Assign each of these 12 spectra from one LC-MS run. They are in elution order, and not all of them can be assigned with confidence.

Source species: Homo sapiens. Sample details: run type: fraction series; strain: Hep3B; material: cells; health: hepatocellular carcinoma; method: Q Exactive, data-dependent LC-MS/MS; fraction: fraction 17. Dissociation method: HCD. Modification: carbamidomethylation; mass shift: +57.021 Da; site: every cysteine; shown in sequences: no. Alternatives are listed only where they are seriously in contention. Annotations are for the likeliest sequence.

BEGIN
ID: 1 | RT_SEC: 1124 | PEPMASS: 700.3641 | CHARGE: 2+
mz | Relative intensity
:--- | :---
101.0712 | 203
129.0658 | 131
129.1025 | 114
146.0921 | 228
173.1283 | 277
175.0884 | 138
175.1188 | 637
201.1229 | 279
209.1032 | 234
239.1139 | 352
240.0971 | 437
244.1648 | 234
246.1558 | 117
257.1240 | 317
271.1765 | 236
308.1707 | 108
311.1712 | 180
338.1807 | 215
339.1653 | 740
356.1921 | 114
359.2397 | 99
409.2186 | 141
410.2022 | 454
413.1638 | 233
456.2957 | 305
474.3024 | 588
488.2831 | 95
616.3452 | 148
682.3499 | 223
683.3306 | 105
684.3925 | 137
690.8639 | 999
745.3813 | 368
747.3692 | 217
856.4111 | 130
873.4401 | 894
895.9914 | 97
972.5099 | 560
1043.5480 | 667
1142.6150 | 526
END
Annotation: y(1) (175.1188) | y(2) (246.1558) | y(3) (359.2397) | y(4) (488.2831) | y(5) (616.3452) | y(6) (745.3813) | y(7) (873.4401) | y(8) (972.5099) | y(9) (1043.5480) | y(10) (1142.6150) | b(2) (257.1240) | b(3) (356.1921) | y(7)-NH3 (856.4111) | b(2)-H2O (239.1139) | b(2)-NH3 (240.0971) | b(3)-H2O (338.1807) | b(3)-NH3 (339.1653) | b(4)-H2O (409.2186) | b(4)-NH3 (410.2022) | a(1) (101.0712) | parent-H2O^2 (690.8639)
Ranking:
1. QQVAVQEQEIAR at M+1 (confidence 90%)

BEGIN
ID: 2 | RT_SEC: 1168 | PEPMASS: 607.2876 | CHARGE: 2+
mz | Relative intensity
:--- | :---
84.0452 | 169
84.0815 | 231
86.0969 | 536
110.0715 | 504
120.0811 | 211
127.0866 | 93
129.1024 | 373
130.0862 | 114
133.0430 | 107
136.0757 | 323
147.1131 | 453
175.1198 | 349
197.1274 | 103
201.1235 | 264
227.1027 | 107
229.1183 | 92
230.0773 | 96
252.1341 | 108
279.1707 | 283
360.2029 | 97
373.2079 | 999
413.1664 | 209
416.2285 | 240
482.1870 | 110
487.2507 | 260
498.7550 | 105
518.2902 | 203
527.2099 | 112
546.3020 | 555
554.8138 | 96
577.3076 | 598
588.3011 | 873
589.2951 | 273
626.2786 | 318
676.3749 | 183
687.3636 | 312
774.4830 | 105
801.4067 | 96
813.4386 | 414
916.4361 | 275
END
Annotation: y(1) (147.1131) | y(3) (373.2079) | y(4) (487.2507) | y(5) (588.3011) | y(6) (687.3636) | y(7) (801.4067) | y(8) (916.4361) | b(4) (413.1664) | b(5) (527.2099) | b(6) (626.2786) | y(1)-H2O (129.1024) | y(1)-NH3 (130.0862) | a(1) (84.0452) | imm. K-NH3 (84.0815)
Ranking:
1. [-17.0265]-QSVDNVTNPEK (confidence 99%)

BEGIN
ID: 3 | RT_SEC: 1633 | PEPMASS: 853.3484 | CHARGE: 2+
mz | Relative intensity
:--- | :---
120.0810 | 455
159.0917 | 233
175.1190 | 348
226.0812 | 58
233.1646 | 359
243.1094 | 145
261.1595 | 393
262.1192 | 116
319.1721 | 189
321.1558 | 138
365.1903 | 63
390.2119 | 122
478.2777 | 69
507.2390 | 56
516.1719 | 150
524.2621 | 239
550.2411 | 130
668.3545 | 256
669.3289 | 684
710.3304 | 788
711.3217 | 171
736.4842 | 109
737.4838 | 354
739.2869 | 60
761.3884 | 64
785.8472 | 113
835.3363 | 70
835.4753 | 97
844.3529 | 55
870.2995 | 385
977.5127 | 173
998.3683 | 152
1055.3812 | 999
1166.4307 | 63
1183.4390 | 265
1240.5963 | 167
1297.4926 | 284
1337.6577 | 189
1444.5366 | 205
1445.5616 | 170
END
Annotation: y(1) (175.1190) | y(3) (319.1721) | y(4) (390.2119) | y(5) (550.2411) | y(7) (870.2995) | y(8) (998.3683) | y(9) (1055.3812) | y(10) (1183.4390) | y(11) (1297.4926) | y(12) (1444.5366) | b(2) (261.1595) | a(2) (233.1646) | parent-NH3^2 (844.3529) | internal NQ (243.1094) | internal FN (262.1192) | imm. F (120.0810)
Ranking:
1. LFFNQGQCCCAGSR at M+1 (confidence 45%)
2. LFFN[+0.9840]QGQCCCAGSR (confidence 40%)
The 1 Da shift has two readings: isotope or deamidation.

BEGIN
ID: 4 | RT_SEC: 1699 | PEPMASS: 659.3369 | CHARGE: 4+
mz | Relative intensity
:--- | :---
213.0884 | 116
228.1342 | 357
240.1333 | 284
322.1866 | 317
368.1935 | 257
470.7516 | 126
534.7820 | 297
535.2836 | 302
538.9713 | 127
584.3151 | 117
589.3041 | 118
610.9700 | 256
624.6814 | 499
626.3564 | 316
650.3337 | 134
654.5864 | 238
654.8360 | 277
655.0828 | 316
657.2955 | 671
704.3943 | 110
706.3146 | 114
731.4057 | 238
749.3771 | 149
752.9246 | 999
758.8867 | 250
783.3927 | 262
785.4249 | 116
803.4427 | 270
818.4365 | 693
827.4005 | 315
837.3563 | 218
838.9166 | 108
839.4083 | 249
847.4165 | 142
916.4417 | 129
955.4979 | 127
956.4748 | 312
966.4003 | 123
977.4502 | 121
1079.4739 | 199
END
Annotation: y(6) (731.4057) | y(7) (818.4365) | y(8) (955.4979) | y(13)^2 (783.3927) | y(14)^2 (847.4165) | y(15)^3 (610.9700) | b(5) (589.3041) | b(7) (803.4427) | b(8)^2 (470.7516) | b(9)^2 (534.7820) | b(10)^2 (584.3151) | y(14)-NH3^2 (838.9166) | b(7)-H2O (785.4249) | b(13)-H2O^2 (749.3771) | parent-H2O^4 (654.5864) | parent-NH3^4 (654.8360) | b(9)^2 isotope (535.2836) | parent-NH3^4 isotope (655.0828)
Ranking:
1. RTSPFLTHQVFNSYHSETNIVR at M+1 (confidence 90%)

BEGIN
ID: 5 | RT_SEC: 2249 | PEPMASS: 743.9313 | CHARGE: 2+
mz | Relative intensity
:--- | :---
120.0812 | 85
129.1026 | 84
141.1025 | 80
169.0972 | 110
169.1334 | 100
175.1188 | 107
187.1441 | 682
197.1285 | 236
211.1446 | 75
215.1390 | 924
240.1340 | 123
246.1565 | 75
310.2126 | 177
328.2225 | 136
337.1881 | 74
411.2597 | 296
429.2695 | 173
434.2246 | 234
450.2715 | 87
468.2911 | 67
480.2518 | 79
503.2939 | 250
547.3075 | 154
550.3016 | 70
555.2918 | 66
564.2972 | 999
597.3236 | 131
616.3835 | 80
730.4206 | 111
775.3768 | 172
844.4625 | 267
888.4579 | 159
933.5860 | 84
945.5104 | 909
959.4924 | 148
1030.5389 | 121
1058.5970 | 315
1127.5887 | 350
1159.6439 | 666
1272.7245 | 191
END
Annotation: y(1) (175.1188) | y(2) (246.1565) | y(5) (503.2939) | y(6) (616.3835) | y(7) (730.4206) | y(8) (844.4625) | y(9) (945.5104) | y(10) (1058.5970) | y(11) (1159.6439) | y(12) (1272.7245) | b(2) (215.1390) | b(3) (328.2225) | b(4) (429.2695) | b(2)-H2O (197.1285) | b(3)-H2O (310.2126) | b(4)-H2O (411.2597) | a(2) (187.1441)
Ranking:
1. TLITITNNIGSIAR (confidence 99%)

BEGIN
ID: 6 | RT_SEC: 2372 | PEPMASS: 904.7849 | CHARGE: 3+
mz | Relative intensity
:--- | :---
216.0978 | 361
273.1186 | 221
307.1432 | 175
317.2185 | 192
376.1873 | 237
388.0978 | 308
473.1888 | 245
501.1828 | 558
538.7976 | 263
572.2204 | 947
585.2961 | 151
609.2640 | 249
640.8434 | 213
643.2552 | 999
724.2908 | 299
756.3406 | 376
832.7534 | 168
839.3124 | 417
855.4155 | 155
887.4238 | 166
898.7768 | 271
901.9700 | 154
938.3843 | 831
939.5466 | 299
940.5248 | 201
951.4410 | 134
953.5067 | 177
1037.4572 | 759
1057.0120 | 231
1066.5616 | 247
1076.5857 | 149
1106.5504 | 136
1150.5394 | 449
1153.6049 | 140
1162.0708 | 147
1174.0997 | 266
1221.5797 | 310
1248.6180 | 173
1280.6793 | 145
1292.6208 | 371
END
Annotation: y(3) (317.2185) | y(10) (1076.5857) | y(10)^2 (538.7976) | y(12) (1280.6793) | y(12)^2 (640.8434) | y(19)^2 (1057.0120) | y(20)^2 (1106.5504) | y(23)^2 (1248.6180) | y(23)^3 (832.7534) | b(2) (216.0978) | b(3) (273.1186) | y(21)-NH3^2 (1162.0708) | b(11)-H2O^2 (585.2961) | parent-NH3^3 (898.7768)
Ranking:
1. NTGVQVTHNHVEDGFHGAFSFLGLK at M+1 (confidence 90%)

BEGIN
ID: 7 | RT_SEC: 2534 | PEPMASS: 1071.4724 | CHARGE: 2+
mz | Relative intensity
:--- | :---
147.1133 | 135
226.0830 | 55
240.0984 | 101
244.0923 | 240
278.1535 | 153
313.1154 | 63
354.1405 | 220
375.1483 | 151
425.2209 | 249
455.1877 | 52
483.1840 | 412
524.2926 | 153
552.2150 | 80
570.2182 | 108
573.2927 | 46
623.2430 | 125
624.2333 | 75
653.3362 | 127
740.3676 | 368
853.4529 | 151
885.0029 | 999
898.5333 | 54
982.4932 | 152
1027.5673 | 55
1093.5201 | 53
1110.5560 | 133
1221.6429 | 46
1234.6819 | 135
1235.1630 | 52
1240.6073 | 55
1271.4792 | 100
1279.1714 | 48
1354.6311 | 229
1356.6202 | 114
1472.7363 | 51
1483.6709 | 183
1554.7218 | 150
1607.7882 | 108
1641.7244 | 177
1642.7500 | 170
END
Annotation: y(1) (147.1133) | y(2) (278.1535) | y(3) (425.2209) | y(4) (524.2926) | y(5) (653.3362) | y(6) (740.3676) | y(7) (853.4529) | y(8) (982.4932) | y(9) (1110.5560) | y(11) (1354.6311) | y(12) (1483.6709) | y(13) (1554.7218) | y(14) (1641.7244) | y(9)-NH3 (1093.5201) | b(2)-NH3 (240.0984) | b(3)-NH3 (354.1405) | b(4)-NH3 (483.1840) | b(5)-NH3 (570.2182) | b(11)-NH3 (1271.4792) | internal NE-H2O (226.0830) | internal NE (244.0923)
Ranking:
1. QQNESAEDEQELSEVFMK at M+1 (confidence 90%)

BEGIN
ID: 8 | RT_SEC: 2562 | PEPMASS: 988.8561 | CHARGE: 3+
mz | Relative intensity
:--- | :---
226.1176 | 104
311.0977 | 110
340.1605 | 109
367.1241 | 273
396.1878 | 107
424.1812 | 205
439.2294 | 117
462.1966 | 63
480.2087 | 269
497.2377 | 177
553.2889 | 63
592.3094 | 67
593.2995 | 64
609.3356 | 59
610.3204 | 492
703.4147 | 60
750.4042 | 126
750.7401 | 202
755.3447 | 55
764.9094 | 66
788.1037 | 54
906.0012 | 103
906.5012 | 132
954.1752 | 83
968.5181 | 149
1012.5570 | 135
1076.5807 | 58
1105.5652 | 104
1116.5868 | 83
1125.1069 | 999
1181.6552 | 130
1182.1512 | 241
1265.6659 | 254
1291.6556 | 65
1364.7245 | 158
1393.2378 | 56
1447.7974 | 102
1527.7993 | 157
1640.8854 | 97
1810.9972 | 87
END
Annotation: y(6) (703.4147) | y(11) (1265.6659) | y(12) (1364.7245) | y(13) (1527.7993) | y(14) (1640.8854) | y(16) (1810.9972) | y(16)^2 (906.0012) | y(18)^2 (1012.5570) | y(19)^2 (1076.5807) | y(20)^2 (1125.1069) | y(21)^2 (1181.6552) | y(20)-NH3^2 (1116.5868) | internal PQN (340.1605) | internal PQNV (439.2294) | internal PQNVGL (609.3356) | y(16)^2 isotope (906.5012) | y(21)^2 isotope (1182.1512)
Ranking:
1. [+42.0106]-M[+15.9949]GGEGLLPQNVGLLYVGGYERPFAQIK (confidence 90%)

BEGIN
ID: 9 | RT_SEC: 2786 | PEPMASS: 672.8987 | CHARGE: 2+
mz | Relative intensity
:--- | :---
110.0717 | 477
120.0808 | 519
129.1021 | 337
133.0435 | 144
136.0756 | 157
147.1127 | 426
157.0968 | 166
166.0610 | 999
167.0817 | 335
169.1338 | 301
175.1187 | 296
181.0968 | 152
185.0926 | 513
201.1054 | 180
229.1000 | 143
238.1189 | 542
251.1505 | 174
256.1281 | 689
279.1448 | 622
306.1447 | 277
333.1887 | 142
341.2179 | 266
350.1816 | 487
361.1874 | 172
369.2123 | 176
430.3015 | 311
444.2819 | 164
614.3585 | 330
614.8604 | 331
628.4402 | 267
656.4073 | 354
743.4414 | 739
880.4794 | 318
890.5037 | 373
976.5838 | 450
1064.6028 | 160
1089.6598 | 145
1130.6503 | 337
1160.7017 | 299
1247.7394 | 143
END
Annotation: y(1) (147.1127) | y(4) (430.3015) | y(6) (628.4402) | y(9) (976.5838) | y(10) (1089.6598) | y(11) (1160.7017) | y(12) (1247.7394) | b(2) (185.0926) | b(3) (256.1281) | b(4) (369.2123) | y(1)-H2O (129.1021) | b(2)-H2O (167.0817) | b(3)-H2O (238.1189) | a(2) (157.0968) | a(4) (341.2179) | imm. Y (136.0756)
Ranking:
1. PSALANYVVALVK (confidence 99%)

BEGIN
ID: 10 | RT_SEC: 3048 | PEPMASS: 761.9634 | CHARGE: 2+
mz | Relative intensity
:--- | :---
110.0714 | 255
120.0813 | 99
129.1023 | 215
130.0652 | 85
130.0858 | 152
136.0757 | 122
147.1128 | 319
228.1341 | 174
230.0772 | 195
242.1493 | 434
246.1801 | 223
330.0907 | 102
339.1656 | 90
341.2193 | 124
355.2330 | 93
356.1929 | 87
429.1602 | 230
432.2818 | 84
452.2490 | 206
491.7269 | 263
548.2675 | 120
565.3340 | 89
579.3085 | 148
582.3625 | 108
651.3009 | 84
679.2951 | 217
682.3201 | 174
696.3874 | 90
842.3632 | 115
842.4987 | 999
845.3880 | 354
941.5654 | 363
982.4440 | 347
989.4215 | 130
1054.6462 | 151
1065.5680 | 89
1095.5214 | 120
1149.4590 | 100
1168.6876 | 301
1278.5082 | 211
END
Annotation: y(1) (147.1128) | y(2) (246.1801) | y(4) (432.2818) | y(8) (842.4987) | y(9) (941.5654) | y(10) (1054.6462) | y(11) (1168.6876) | b(3) (242.1493) | b(4) (355.2330) | b(6) (582.3625) | y(1)-H2O (129.1023) | y(1)-NH3 (130.0858) | b(5)-NH3 (452.2490) | b(6)-NH3 (565.3340) | internal LN (228.1341) | internal ILN (341.2193)
Ranking:
1. GAILNLVPLAESVVK (confidence 99%)

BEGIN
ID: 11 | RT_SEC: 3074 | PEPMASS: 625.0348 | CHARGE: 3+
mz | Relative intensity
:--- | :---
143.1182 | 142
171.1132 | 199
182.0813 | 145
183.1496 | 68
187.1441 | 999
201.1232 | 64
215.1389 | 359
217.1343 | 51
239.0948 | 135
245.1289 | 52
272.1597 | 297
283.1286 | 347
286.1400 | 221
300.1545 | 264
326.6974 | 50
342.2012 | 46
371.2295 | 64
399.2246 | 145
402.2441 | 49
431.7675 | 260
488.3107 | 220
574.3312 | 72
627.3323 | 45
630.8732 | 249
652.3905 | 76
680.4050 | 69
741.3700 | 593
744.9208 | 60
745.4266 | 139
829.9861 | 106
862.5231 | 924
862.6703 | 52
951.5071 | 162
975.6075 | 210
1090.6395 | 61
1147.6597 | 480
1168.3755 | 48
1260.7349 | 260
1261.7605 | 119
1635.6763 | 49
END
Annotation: y(3) (402.2441) | y(5) (652.3905) | y(5)^2 (326.6974) | y(7) (862.5231) | y(7)^2 (431.7675) | y(8) (975.6075) | y(8)^2 (488.3107) | y(9) (1090.6395) | y(10) (1147.6597) | y(10)^2 (574.3312) | y(11) (1260.7349) | y(11)^2 (630.8732) | y(12)^2 (680.4050) | y(13)^2 (744.9208) | y(15)^2 (829.9861) | b(2) (215.1389) | b(3) (272.1597) | a(2) (187.1441) | internal LG-CO (143.1182) | internal LG (171.1132) | internal LGD (286.1400) | internal GLE (300.1545) | internal LEV (342.2012) | internal GLEV (399.2246)
Ranking:
1. TLGLEVLGDIPLHLNIR (confidence 99%)

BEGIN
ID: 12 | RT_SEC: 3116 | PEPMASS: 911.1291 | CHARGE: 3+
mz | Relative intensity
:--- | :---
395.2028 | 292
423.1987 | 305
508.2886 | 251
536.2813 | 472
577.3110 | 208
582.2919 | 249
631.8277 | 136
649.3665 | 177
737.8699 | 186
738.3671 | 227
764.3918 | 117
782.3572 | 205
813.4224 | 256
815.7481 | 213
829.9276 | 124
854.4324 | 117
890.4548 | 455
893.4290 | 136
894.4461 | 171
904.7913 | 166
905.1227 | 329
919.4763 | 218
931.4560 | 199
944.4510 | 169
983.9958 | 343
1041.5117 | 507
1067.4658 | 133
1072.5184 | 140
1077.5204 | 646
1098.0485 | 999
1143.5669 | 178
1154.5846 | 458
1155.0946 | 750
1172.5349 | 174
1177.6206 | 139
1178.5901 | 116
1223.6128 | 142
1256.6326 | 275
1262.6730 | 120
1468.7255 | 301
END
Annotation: y(6) (813.4224) | y(7) (944.4510) | y(8) (1072.5184) | y(9) (1143.5669) | y(10) (1256.6326) | y(12) (1468.7255) | y(15)^2 (919.4763) | y(16)^2 (983.9958) | y(17)^2 (1041.5117) | y(18)^2 (1098.0485) | y(19)^2 (1154.5846) | y(20)^3 (815.7481) | b(4) (423.1987) | b(5) (536.2813) | b(6) (649.3665) | b(7) (764.3918) | b(8) (893.4290) | b(10)^2 (582.2919) | b(11)^2 (631.8277) | b(13)^2 (737.8699) | b(15)^2 (829.9276) | a(4) (395.2028) | a(5) (508.2886) | parent-H2O^3 (904.7913) | parent-NH3^3 (905.1227) | b(13)^2 isotope (738.3671) | y(19)^2 isotope (1155.0946)
Ranking:
1. GLDHLLDENRVPDLAQMYQLFSR at M+1 (confidence 90%)